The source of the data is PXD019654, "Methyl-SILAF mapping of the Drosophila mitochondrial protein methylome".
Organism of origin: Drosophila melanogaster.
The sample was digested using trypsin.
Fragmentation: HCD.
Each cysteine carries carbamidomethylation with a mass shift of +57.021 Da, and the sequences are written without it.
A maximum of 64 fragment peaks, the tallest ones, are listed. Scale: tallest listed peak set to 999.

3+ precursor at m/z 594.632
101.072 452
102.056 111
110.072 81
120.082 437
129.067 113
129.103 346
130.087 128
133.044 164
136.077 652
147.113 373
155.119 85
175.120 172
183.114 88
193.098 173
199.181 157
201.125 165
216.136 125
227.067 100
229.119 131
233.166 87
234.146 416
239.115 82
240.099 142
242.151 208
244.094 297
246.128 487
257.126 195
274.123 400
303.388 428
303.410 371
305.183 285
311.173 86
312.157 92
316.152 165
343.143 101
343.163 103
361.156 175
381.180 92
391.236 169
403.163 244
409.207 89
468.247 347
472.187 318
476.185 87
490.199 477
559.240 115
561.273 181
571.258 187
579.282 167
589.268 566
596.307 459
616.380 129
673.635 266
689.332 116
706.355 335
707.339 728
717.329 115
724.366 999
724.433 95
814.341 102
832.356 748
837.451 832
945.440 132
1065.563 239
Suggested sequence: CLSEVQDLIQQYASK
Confidence: very high
Modifications: only the fixed ones | Chemical formula: C76H124N20O27S | Backbone bonds with an ion: 13 of 14 | Order not shown by the fragments: C1-L2
What each peak is:
101.072 452 immonium Q
102.056 111 immonium E
110.072 81 unknown
120.082 437 unknown
129.067 113 unknown
129.103 346 y1-H2O
130.087 128 y1-NH3
133.044 164 a1
136.077 652 immonium Y
147.113 373 y1
155.119 85 unknown
175.120 172 unknown
183.114 88 LS-H2O internal
193.098 173 unknown
199.181 157 unknown
201.125 165 LS internal
216.136 125 y2-H2O
227.067 100 unknown
229.119 131 EV internal
233.166 87 unknown
234.146 416 y2
239.115 82 unknown
240.099 142 unknown
242.151 208 IQ internal
244.094 297 QD internal
246.128 487 a2
257.126 195 QQ internal
274.123 400 b2
303.388 428 unknown
303.410 371 unknown
305.183 285 y3
311.173 86 unknown
312.157 92 unknown
316.152 165 SEV internal
343.143 101 b3-H2O
343.163 103 VQD internal
361.156 175 b3
381.180 92 unknown
391.236 169 unknown
403.163 244 unknown
409.207 89 unknown
468.247 347 y4
472.187 318 b4-H2O
476.185 87 unknown
490.199 477 b4
559.240 115 unknown
561.273 181 a5
571.258 187 b5-H2O
579.282 167 y5-NH3
589.268 566 b5
596.307 459 y5
616.380 129 unknown
673.635 266 unknown
689.332 116 a6
706.355 335 y6-H2O
707.339 728 y6-NH3
717.329 115 b6
724.366 999 y6
724.433 95 unknown
814.341 102 b7-H2O
832.356 748 b7
837.451 832 y7
945.440 132 b8
1065.563 239 y9